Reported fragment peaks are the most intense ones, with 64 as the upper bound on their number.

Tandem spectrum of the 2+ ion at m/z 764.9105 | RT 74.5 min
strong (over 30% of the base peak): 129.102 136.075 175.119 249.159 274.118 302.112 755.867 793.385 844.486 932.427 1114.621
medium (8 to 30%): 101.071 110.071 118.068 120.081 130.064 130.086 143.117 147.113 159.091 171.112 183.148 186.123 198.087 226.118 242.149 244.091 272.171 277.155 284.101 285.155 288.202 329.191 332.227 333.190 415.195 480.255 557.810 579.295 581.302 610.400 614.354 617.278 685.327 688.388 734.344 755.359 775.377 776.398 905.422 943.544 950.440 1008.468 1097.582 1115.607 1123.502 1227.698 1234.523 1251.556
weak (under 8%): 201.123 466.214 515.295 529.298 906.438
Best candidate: N(deam)WIGNVGVENIGKK (0.98)
Molecular formula: C68H109N19O21 | Theoretical neutral mass: 1527.8045 Da | Precursor error: +1.2 ppm | Matched intensity: 39% | Cleavages seen: 8 of 13
Interpreted peaks: y1 at 147.113, y3 at 332.227, y6 at 688.388, y8 at 844.486, y9 at 943.544, y10++ at 529.298, y11 at 1114.621, y11++ at 557.810, y12 at 1227.698, y12++ at 614.354, b2 at 302.112, b3 at 415.195, b6 at 685.327, y1-H2O at 129.102, y1-NH3 at 130.086, y11-NH3 at 1097.582, b2-H2O at 284.101, a2 at 274.118, internal IGN at 285.155, imm(W) at 159.091

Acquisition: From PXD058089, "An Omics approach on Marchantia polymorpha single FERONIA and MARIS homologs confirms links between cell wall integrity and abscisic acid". The biological source of the sample is Marchantia polymorpha. The sample: run type: fraction series; material: thallus with rhizoids; pooled conditions: Tak-1, Tak-2, Mpfer-1, Mpmri-1; extract: strong cation exchange fractionation; fraction: SCX fraction 8. Protein digestion was performed with trypsin. Instrument: Q Exactive Plus, HCD.